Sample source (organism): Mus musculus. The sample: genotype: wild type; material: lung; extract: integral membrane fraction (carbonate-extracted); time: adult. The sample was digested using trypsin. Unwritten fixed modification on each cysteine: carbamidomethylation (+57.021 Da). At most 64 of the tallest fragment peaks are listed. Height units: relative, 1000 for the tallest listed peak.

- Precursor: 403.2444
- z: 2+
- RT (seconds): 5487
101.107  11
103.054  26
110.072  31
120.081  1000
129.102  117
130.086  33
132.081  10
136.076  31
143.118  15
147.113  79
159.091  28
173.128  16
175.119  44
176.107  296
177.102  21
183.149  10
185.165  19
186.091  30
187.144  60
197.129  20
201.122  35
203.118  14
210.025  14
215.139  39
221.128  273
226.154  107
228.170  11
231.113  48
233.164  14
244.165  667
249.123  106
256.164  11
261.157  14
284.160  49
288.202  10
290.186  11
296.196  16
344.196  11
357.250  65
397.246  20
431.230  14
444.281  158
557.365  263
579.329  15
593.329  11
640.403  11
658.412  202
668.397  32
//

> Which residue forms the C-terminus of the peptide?
Lysine, written K.

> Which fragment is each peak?
y1 +K = 147.113, y2 +P = 244.165, y3 +L = 357.250, y4 +S = 444.281, y5 +I = 557.365, y6 +T = 658.412, b2 +FT = 249.123, y1-H2O = 129.102, y1-NH3 = 130.086, y2-H2O = 226.154, y6-H2O = 640.403, b2-H2O = 231.113, b3-H2O = 344.196, b4-H2O = 431.230, a2 = 221.128, int(IS-CO) = 173.128, int(TI-CO) = 187.144, int(TI-H2O) = 197.129, int(IS) = 201.122, int(TI) = 215.139, imm K = 101.107, imm F = 120.081

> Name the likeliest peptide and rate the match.
FTISLPK [99%]

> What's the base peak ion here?
For m/z 120.081, the assignment is imm F: the immonium ion of phenylalanine.

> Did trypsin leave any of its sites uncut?
No missed sites.